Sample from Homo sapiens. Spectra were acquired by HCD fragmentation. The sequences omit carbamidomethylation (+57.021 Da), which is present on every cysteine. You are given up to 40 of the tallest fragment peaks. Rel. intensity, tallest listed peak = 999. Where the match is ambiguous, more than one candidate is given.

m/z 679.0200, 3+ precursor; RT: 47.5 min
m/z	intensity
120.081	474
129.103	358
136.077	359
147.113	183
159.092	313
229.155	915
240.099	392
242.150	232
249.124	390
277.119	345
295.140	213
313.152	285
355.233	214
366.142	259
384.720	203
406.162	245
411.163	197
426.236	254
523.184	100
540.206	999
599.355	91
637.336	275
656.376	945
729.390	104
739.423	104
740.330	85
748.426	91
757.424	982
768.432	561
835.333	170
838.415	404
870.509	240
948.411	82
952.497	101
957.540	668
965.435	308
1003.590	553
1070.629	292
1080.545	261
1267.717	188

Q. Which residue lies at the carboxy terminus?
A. Leucine or isoleucine, L/I.

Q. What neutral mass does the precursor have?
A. 2034.038 Da, calculated as (m/z − 1.00728) × 3.

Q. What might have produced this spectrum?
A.
* (pyro)-QQGNEPSQILSLTGDRVPL | confident, 99%

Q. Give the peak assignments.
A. 229.155 [y2]; 240.099 [b2]; 242.150 [internal-QI]; 295.140 [internal-PSQ-H2O]; 313.152 [internal-PSQ]; 355.233 [internal-QIL]; 411.163 [b4]; 426.236 [internal-PSQI]; 523.184 [b5-NH3]; 540.206 [b5]; 599.355 [y5]; 656.376 [y6]; 748.426 [y14^2+]; 757.424 [y7]; 835.333 [b8-NH3]; 870.509 [y8]; 948.411 [b9-NH3]; 957.540 [y9]; 965.435 [b9]; 1070.629 [y10]

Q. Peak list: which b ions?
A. b2, b4, b5 and b9.

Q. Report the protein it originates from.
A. Nucleoporin Nup43 (NUP43, Q8NFH3), residues 202 to 220.

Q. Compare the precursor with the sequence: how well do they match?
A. The mass error is 0.0 ppm, as the calculated m/z is 679.0200.

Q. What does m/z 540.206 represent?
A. At m/z 540.206 the ion is b5, which denotes the first 5 residues (QQGNE), charge 1+.